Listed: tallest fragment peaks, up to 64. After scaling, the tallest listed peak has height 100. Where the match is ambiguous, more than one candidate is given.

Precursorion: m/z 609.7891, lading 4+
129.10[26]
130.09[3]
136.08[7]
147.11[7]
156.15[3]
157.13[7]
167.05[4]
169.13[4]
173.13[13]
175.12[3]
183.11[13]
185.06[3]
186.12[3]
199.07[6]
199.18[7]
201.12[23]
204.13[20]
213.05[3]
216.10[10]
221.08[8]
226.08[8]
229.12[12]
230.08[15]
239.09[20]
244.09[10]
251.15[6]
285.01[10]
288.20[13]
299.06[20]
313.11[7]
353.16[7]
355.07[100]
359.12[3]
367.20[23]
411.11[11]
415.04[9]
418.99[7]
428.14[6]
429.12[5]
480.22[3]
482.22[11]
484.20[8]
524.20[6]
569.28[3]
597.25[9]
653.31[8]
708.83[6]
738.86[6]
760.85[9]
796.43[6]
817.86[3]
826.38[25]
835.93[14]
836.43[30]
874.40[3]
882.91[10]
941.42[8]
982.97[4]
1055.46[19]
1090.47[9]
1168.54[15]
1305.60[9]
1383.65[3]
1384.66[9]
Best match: LDNESLIMSQHLNDTKDDYGK, secure, 99%
PTMs: none | Chemical formula: C102H162N28O39S | Theoretical neutral mass: 2435.1275 Da | Precursor error: -0.1 ppm | Share of listed intensity explained: 41% | Observed mass: 2435.127 Da
Marked peaks:
ion	m/z
y1	147.11
y2	204.13
y3	367.20
y4	482.22
y5	597.25
y8	941.42
y9	1055.46
y10	1168.54
y11	1305.60
y11++	653.31
y13++	760.85
y14++	826.38
y15++	882.91
y17++	982.97
b2	229.12
y1-H2O	129.10
y1-NH3	130.09
y2-H2O	186.12
y12-NH3++	708.83
y14-NH3++	817.86
y15-NH3++	874.40
a2	201.12
internal SQH	353.16
internal DNE	359.12
internal HLND	480.22
internal MSQH	484.20
immonium Y	136.08

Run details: The peptides come from proteins digested with trypsin. Instrument for these spectra: Orbitrap Fusion.